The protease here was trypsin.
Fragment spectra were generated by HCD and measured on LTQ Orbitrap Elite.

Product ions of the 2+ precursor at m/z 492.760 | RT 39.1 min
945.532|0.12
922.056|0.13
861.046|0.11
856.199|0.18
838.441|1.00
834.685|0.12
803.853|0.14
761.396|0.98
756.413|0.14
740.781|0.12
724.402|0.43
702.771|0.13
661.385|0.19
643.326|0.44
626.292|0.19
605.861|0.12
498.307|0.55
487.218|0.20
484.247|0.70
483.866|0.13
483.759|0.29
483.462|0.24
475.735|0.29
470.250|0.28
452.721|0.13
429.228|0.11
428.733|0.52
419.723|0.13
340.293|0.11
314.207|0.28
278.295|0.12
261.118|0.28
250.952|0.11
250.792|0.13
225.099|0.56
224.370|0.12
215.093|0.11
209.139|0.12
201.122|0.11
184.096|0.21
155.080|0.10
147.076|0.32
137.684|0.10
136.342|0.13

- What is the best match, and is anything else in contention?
  K(+100.02)LRPENQ - high, 99%

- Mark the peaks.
  y1 147.076
a1 201.122
y2 261.118
a2 314.207
b6^2 419.723
prec-H2O^2 483.759
prec-NH3^2 484.247
y4 487.218
b3 498.307
y5-NH3 626.292
y5 643.326
b5 724.402
y6 756.413
b6 838.441

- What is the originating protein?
  Ketol-acid reductoisomerase, mitochondrial (ILV5, P06168), residues 389 to 395.

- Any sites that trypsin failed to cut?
  It has none.